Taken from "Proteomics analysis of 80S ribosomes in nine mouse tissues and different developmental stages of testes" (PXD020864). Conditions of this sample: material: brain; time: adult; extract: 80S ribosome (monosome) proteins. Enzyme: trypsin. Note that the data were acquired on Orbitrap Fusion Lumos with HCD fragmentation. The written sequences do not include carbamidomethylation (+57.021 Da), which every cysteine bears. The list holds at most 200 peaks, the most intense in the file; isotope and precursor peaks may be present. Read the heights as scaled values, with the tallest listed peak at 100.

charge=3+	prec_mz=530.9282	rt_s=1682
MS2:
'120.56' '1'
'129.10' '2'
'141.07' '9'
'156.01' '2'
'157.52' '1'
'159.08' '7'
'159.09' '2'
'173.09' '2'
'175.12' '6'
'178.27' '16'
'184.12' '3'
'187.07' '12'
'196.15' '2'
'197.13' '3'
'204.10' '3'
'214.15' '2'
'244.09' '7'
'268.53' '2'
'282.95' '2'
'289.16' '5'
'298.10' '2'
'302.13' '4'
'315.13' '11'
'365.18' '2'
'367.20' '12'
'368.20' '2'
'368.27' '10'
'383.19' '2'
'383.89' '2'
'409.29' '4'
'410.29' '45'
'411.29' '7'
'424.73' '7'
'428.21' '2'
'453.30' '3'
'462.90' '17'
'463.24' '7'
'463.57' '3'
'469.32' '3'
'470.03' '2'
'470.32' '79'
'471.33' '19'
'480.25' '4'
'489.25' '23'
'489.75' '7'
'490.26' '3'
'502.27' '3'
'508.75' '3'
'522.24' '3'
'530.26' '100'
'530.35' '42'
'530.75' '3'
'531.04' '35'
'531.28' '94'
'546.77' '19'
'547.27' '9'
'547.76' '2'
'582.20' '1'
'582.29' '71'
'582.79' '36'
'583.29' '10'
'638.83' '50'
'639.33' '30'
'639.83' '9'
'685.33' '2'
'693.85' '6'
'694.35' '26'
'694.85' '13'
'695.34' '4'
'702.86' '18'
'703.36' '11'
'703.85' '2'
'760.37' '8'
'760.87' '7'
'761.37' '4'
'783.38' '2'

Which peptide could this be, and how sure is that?
ADQLADESLESTRR (99%)

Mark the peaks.
159.08,a2
175.12,y1
187.07,b2
244.09,internal-DQ
298.10,b3-NH3
315.13,b3
424.73,y7++
428.21,b4
480.25,y8-H2O++
489.25,y8++
489.75,y8++ M+1
502.27,y4-NH3
546.77,y9++
582.29,y10++
582.79,y10++ M+1
583.29,y10++ M+2
638.83,y11++
639.33,y11++ M+1
639.83,y11++ M+2
693.85,y12-H2O++
694.35,y12-NH3++
694.85,y12-NH3++ M+1
695.34,y12-NH3++ M+2
702.86,y12++
703.36,y12++ M+1
760.37,y13++
760.87,y13++ M+1
761.37,y13++ M+2